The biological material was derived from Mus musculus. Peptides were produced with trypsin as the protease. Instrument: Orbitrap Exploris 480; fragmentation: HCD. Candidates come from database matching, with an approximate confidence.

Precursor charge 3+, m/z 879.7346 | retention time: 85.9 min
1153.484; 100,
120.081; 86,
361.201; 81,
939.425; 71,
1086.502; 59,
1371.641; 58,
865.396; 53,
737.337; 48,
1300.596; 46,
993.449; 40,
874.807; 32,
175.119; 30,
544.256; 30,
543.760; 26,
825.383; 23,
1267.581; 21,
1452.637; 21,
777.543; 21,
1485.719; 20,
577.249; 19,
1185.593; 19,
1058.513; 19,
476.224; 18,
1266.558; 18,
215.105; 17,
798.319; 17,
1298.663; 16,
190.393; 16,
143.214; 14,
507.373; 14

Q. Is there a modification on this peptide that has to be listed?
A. Yes. To be listed: cyclisation to pyroglutamate on the N-terminus and carbamidomethylation on C15.

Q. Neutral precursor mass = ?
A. 2636.182 Da, the result of (m/z minus 1.00728) times 3.

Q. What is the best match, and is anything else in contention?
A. (pyro)-QLFHGTSANFVDAIC(cam)QQNFDWR [firm]

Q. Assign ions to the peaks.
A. y8 = 1153.484 | imm. F = 120.081 | y2 = 361.201 | b9 = 939.425 | b10 = 1086.502 | b13 = 1371.641 | y6 = 865.396 | y5 = 737.337 | b12 = 1300.596 | y7 = 993.449 | y1 = 175.119 | b10^2 M+1 = 544.256 | b10^2 = 543.760 | b8 = 825.383 | y11 = 1452.637 | y8^2 = 577.249 | y3 = 476.224 | y9 = 1266.558

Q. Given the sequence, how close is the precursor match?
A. The theoretical value, m/z 879.7362, yields a relative error of -1.8 ppm.